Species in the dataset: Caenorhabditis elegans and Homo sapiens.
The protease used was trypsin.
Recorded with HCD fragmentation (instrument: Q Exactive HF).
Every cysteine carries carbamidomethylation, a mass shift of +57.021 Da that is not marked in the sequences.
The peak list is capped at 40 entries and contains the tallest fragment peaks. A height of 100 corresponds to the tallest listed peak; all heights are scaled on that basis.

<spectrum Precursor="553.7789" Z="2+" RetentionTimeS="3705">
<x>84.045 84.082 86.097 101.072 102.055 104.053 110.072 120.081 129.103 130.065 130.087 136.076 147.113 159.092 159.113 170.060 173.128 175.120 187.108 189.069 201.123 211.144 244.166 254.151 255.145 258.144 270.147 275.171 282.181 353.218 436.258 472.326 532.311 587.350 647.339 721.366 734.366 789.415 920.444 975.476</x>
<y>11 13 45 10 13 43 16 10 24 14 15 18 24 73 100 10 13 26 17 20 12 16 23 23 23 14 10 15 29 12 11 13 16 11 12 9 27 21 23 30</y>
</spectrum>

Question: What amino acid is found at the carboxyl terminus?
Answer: Lysine (K).

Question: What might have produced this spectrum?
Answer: SVWSDSGIQK
Match probability: 0.99
Alternative assignments: none close

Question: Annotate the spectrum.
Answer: 84.045 -> imm Q-NH3, 84.082 -> imm K-NH3, 86.097 -> imm L/I, 101.072 -> imm Q, 129.103 -> y1-H2O, 130.087 -> y1-NH3, 147.113 -> y1, 159.092 -> imm W, 159.113 -> a2, 187.108 -> b2, 258.144 -> y2-NH3, 275.171 -> y2, 532.311 -> y5, 647.339 -> y6, 734.366 -> y7, 920.444 -> y8

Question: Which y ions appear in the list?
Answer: y1, y2, y5, y6, y7 and y8.

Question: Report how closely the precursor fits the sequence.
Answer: Referenced to the computed m/z of 553.7775, the error is +2.6 ppm.

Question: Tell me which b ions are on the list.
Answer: b2.